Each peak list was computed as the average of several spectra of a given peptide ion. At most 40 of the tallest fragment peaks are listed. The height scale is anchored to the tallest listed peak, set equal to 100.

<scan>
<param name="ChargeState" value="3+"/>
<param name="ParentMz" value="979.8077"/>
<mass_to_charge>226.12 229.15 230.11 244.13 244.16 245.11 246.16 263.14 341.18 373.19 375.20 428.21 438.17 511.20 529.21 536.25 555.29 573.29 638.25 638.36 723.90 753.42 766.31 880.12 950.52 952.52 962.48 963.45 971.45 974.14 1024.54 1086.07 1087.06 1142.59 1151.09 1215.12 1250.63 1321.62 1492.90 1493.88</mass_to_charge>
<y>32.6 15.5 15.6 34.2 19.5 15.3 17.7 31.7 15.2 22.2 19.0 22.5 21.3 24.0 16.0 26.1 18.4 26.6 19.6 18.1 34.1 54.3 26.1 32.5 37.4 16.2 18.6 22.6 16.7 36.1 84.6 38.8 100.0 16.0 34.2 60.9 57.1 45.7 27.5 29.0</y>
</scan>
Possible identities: {"NADHAEQPVVN(deam)YLLAAEAAQQRGDEAR": 0.60}
Fragment ions: 1215.12 -> y22++; 1250.63 -> y23++; 974.14 -> prec-NH3+++; 766.31 -> b7; 438.17 -> b4; 638.25 -> b6; 375.20 -> y3; 246.16 -> y2

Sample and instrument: Sample origin: Escherichia coli. Fragmentation was done with HCD.